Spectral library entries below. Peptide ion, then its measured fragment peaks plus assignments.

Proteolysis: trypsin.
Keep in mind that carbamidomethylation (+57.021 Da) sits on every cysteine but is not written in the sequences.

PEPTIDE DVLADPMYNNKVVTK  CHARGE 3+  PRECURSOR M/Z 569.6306
1194.641	0.05
1193.619	0.08
965.541	0.16 [y8]
936.517	0.05
894.446	0.07
865.493	0.08
837.445	0.08
810.421	0.06
802.479	0.11 [y7]
781.370	0.10
747.389	0.09
746.902	0.14 [y13(2+)]
739.875	0.15
731.372	0.09
730.883	0.13
719.373	0.06
711.362	0.09
695.392	0.14
694.379	0.06
690.355	0.12 [y12(2+)]
667.335	0.05
654.837	0.13 [y11(2+)]
652.838	0.11
617.316	0.09
597.321	0.79 [y10(2+)]
588.818	0.05
581.306	0.10
559.811	0.07
548.792	0.06 [y9(2+)]
483.273	0.07 [y8(2+)]
347.229	0.06 [y3]
328.186	0.04 [b3]
300.155	0.08 [internal-LAD]
272.162	0.05
248.160	0.13 [y2]
245.130	0.07
229.100	0.06 [internal-PM]
228.134	0.08
218.148	0.07
217.137	0.29
215.139	0.15 [y4-NH3(2+)]
215.103	0.33 [b2]
214.118	0.04
201.123	0.05 [internal-VT]
201.086	0.07
200.139	0.21
197.128	0.03
187.127	0.03
187.108	1.00 [a2]
185.128	0.08 [internal-LA]
175.118	0.07
173.092	0.08
171.112	0.11
169.096	0.07
159.077	0.03
157.134	0.10 [internal-LA-CO]
147.113	0.21 [y1]
143.118	0.10
142.086	0.06
136.076	0.16 [imm. Y]
130.086	0.09 [y1-NH3]
129.102	0.33 [y1-H2O]
127.086	0.07
120.081	0.20
Chance of being right: 0.99

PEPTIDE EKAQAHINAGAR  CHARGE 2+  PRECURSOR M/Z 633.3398
1092.568	0.02
1008.537	0.28 [y10]
992.495	0.02
937.494	0.25 [y9]
935.461	0.16
920.494	0.02
809.438	0.44 [y8]
778.419	0.04 [b7]
760.411	0.03 [b7-H2O]
749.393	0.02
738.401	0.49 [y7]
665.337	0.08 [b6]
647.325	0.07 [b6-H2O]
624.334	1.00 [parent-H2O(2+)]
623.809	0.04
615.822	0.13
615.323	0.02
602.340	0.03
601.344	0.28 [y6]
568.820	0.21 [y11(2+)]
560.794	0.02
528.280	0.03 [b5]
510.269	0.03 [b5-H2O]
506.248	0.02
504.769	0.43 [y10(2+)]
496.255	0.02 [y10-NH3(2+)]
488.255	0.22 [y5]
471.227	0.02 [y5-NH3]
469.252	0.08 [y9(2+)]
460.739	0.07 [y9-NH3(2+)]
460.247	0.04
434.254	0.02
422.208	0.04
405.223	0.04 [y8(2+)]
374.216	0.04 [y4]
369.704	0.04 [y7(2+)]
356.191	0.03 [internal-INAG]
329.180	0.14 [b3]
328.197	0.02 [internal-KAQ]
312.166	0.03
311.171	0.10 [b3-H2O]
303.214	0.02
303.178	0.04 [y3]
302.299	0.04
293.162	0.03
271.141	0.02 [internal-AQA]
258.145	0.04 [b2]
240.134	0.26 [b2-H2O]
228.135	0.02 [internal-IN]
222.124	0.04
200.103	0.07 [internal-AQ]
186.124	0.08
175.119	0.15 [y1]
136.076	0.02
129.102	0.47
121.619	0.02
110.072	0.03 [imm. H]
107.733	0.02
104.468	0.02
104.037	0.02
97.576	0.02
Chance of being right: 0.99

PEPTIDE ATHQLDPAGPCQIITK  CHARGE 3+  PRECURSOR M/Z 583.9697
993.439	0.12
917.450	0.22
916.493	0.39 [y8]
910.438	0.09
906.461	0.13
892.393	0.15
891.435	0.14 [b9]
859.468	0.25 [y7]
858.328	0.10
834.402	0.13 [b8]
818.347	0.09
813.444	0.19
793.419	0.11
763.395	0.09
762.419	0.20 [y6]
759.389	0.13
669.333	0.07
666.320	0.56 [b6]
648.308	0.16 [b6-H2O]
620.318	0.22
602.390	0.10 [y5]
575.768	0.35
575.279	0.15
574.318	0.16
563.270	0.09
562.265	0.08
551.296	0.11 [b5]
542.791	0.07 [y10(2+)]
529.758	0.07
526.768	1.00
499.232	0.09 [internal-PCQI]
494.234	0.12 [internal-HQLD]
472.277	0.30
462.247	0.96
458.748	0.23 [y8(2+)]
453.736	0.07
446.219	0.09 [b9(2+)]
438.210	0.13 [b4]
430.238	0.44 [y7(2+)]
386.150	0.07 [internal-PCQ]
382.189	0.17 [b7(2+)]
361.244	0.09 [y3]
333.664	0.07 [b6(2+)]
283.143	0.07
259.139	0.10
256.129	0.07
249.091	0.08
248.161	0.20 [y2]
245.075	0.10
237.123	0.07
221.128	0.10
217.082	0.11
201.123	0.09
175.119	0.34
173.128	0.14
173.093	0.09 [b2]
169.097	0.07
158.092	0.07
155.081	0.09 [b2-H2O]
147.112	0.24 [y1]
145.097	0.09 [a2]
136.076	0.26
130.086	0.13 [y1-NH3]
129.102	0.40 [y1-H2O]
Chance of being right: 0.99

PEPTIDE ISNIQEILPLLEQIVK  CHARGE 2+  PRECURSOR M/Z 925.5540
1603.768	0.05
1422.856	0.32 [y12]
1405.836	0.16 [y12-NH3]
1294.798	0.33 [y11]
1165.755	0.32 [y10]
1132.537	0.04
1130.530	0.06
1105.559	0.05
1090.011	0.08
1052.673	0.48 [y9]
939.586	1.00 [y8]
916.452	0.06
807.490	0.07
799.431	0.05
798.439	0.12 [b7]
793.490	0.07
782.399	0.05
781.409	0.12 [b7-NH3]
729.443	0.07 [y6]
694.415	0.17 [internal-PLLEQI]
685.351	0.21 [b6]
668.326	0.15 [b6-NH3]
667.338	0.06 [b6-H2O]
650.314	0.07
642.351	0.05
616.369	0.08 [y5]
581.329	0.13 [internal-PLLEQ]
572.271	0.09
555.241	0.05
554.255	0.05
539.282	0.08 [b5-NH3]
487.321	0.08 [y4]
485.233	0.05 [internal-NIQE]
484.277	0.08 [internal-IQEI]
470.293	0.06 [y8(2+)]
453.268	0.04 [internal-EILP]
443.222	0.06 [internal-SNIQ]
428.249	0.17 [b4]
400.255	0.23 [a4]
371.191	0.15 [internal-IQE]
315.165	0.49 [b3]
297.155	0.17 [b3-H2O]
272.168	0.05
258.108	0.10 [internal-QE]
246.181	0.08 [y2]
243.133	0.04 [internal-EI]
242.150	0.10 [internal-IQ]
229.118	0.06
228.133	0.09 [internal-NI]
227.174	0.05 [internal-IL]
215.139	0.06 [internal-EI-CO]
202.081	0.08 [internal-SN]
201.123	0.13 [b2]
200.139	0.15 [internal-NI-CO]
199.180	0.05 [internal-IL-CO]
197.128	0.06
186.087	0.04
183.112	0.05 [b2-H2O]
175.118	0.09
173.128	0.05 [a2]
147.113	0.13 [y1]
136.076	0.15
130.086	0.06 [y1-NH3]
129.102	0.12 [y1-H2O]
Chance of being right: 0.99